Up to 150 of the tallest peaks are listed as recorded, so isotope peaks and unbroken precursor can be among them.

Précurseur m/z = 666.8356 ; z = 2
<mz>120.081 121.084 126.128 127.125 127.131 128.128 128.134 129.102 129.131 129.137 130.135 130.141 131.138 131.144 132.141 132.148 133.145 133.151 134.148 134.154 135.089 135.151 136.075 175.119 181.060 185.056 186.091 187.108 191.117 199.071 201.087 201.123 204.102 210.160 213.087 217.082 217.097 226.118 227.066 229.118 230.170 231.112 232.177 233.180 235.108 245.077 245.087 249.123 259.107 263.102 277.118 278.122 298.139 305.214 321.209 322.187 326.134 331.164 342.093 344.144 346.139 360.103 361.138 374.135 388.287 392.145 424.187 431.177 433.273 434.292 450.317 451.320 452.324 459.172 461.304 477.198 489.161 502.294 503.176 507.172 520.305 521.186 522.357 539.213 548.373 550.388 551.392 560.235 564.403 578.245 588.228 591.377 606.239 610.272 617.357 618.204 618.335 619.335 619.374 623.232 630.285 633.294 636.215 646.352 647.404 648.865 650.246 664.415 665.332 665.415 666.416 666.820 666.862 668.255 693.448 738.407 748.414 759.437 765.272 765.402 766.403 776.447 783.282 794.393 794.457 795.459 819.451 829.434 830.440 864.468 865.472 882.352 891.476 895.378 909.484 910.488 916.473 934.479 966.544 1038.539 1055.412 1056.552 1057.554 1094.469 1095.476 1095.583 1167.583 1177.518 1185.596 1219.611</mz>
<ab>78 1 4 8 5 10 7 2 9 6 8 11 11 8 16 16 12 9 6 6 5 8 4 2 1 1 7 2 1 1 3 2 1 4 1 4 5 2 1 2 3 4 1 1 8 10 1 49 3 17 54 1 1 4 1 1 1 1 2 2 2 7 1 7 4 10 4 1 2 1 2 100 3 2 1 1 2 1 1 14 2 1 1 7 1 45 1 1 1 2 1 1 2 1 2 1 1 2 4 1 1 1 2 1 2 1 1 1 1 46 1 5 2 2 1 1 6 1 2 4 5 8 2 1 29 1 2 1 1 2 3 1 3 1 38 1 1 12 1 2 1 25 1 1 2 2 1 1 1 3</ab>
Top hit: FEFDEDVK[+304.2071] 0.95
Theoretical neutral mass: 1331.6570 Da
Bonds covered: 6 of 7
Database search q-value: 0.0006
From protein: Ubiquitin carboxyl-terminal hydrolase 5 (Usp5, P56399)
Position in protein: 114-121
Organism: Mus musculus
Observed mass: 1331.657 Da
Order not shown by the fragments: E5-D6
Interpreted peaks: [(120.081, "Imm-F"), (121.084, "Imm-F 13C"), (126.128, "tag reporter"), (127.125, "tag reporter"), (127.131, "tag reporter"), (128.128, "tag reporter"), (128.134, "tag reporter"), (129.131, "tag reporter"), (129.137, "tag reporter"), (130.135, "tag reporter"), (130.141, "tag reporter"), (131.138, "tag reporter"), (131.144, "tag reporter"), (132.141, "tag reporter"), (132.148, "tag reporter"), (133.145, "tag reporter"), (133.151, "tag reporter"), (134.148, "tag reporter"), (134.154, "tag reporter"), (135.151, "tag reporter"), (217.082, "DE-CO internal"), (227.066, "DE-H2O internal"), (235.108, "FD-CO internal"), (245.077, "DE internal"), (249.123, "a2"), (259.107, "b2-H2O"), (263.102, "FD internal"), (277.118, "b2"), (278.122, "b2 13C"), (305.214, "cleaved tag"), (326.134, "EDV-H2O internal"), (342.093, "DED-H2O internal"), (344.144, "EDV internal"), (360.103, "DED internal"), (374.135, "EFD-H2O internal"), (392.145, "EFD internal"), (424.187, "b3"), (434.292, "y1-NH3"), (451.320, "y1"), (452.324, "y1 13C"), (459.172, "DEDV internal"), (507.172, "FDED internal"), (521.186, "EFDE internal"), (539.213, "b4"), (550.388, "y2"), (551.392, "y2 13C"), (647.404, "y3-H2O"), (650.246, "b5-H2O"), (765.272, "b6-H2O"), (776.447, "y4-H2O"), (783.282, "b6"), (794.457, "y4"), (795.459, "y4 13C"), (882.352, "b7"), (891.476, "y5-H2O"), (909.484, "y5"), (910.488, "y5 13C"), (1038.539, "y6-H2O"), (1056.552, "y6"), (1057.554, "y6 13C"), (1167.583, "y7-H2O"), (1185.596, "y7")]

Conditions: Taxonomy: Mus musculus. Recorded for this sample: extract: streptavidin-enriched biotinylated proteins; fraction: fraction 1. Peptides were produced with trypsin as the protease. The experiment used HCD for fragmentation.